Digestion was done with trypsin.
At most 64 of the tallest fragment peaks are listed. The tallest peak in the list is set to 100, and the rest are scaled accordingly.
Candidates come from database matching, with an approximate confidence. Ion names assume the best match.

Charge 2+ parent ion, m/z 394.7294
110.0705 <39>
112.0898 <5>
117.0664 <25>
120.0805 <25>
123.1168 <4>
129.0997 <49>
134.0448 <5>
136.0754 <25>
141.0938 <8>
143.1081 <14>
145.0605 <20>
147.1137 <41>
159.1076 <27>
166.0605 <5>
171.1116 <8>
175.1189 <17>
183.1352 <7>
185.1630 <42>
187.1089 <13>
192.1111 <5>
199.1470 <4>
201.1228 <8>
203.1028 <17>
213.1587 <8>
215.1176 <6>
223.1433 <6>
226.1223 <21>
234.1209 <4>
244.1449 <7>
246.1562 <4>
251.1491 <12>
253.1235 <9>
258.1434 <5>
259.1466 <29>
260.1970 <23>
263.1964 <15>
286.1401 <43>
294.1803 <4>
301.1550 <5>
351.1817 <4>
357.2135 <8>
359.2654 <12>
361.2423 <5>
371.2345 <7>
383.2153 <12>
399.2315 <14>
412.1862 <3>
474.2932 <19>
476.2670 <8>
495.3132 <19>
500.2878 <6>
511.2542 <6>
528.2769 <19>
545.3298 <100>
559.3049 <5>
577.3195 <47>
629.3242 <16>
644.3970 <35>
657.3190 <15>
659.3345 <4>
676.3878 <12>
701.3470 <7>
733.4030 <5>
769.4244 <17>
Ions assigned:
- y1 +K, 147.1137
- y2 +I, 260.1970
- y3 +V, 359.2654
- y4 +D, 474.2932
- y5 +A, 545.3298
- y6 +V, 644.3970
- b2 +GS, 145.0605
- y7-H2O 2+, 357.2135
- b3-H2O, 226.1223
- b5-H2O, 412.1862
- b6-H2O, 511.2542
- a2, 117.0664
- internal SVA, 258.1434
- internal VAD, 286.1401
Shortlist:
1. GSVADVIK: high
Modifications: none | Monoisotopic mass: 787.4440 Da | Precursor error: +0.4 ppm | Explained intensity: 35% | Bonds covered: 6 of 7 | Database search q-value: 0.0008